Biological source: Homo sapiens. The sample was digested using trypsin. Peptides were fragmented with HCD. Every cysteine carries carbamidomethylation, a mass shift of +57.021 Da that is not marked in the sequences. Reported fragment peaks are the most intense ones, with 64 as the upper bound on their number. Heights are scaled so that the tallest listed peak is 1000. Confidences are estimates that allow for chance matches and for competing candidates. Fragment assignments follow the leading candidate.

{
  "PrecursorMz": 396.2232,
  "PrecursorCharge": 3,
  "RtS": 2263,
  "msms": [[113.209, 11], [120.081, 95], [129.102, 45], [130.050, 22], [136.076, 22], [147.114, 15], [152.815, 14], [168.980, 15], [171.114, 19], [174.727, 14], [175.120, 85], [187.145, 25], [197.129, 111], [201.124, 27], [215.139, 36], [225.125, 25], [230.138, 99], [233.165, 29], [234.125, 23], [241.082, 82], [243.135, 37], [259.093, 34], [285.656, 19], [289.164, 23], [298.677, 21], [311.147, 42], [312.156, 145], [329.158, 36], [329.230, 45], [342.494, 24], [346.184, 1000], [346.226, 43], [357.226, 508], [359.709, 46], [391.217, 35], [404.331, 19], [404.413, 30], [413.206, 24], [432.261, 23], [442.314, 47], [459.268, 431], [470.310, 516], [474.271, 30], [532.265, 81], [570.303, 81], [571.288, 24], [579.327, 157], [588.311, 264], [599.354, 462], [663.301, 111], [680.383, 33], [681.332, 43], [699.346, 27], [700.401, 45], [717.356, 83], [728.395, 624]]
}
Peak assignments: 175.120 = y1, 289.164 = y2, 346.184 = y3, 459.268 = y4, 230.138 = y4++, 588.311 = y5, 717.356 = y6, 357.226 = b3, 470.310 = b4, 599.354 = b5, 728.395 = b6, 329.158 = y3-NH3, 570.303 = y5-H2O, 571.288 = y5-NH3, 285.656 = y5-H2O++, 699.346 = y6-H2O, 329.230 = a3, 442.314 = a4, 700.401 = a6, 171.114 = int(IG), 201.124 = int(TV), 215.139 = int(LE-CO), 225.125 = int(LE-H2O), 241.082 = int(EE-H2O), 243.135 = int(LE), 259.093 = int(EE)
Peptide: RTVLEEIGNR - near certain
PTMs: none
Precursor error: +1.0 ppm
Intensity explained: 78%
Bonds covered: 7 of 9
Source protein: G2/mitotic-specific cyclin-B2 (CCNB2, O95067)
Stretches of unproven order: R1-V3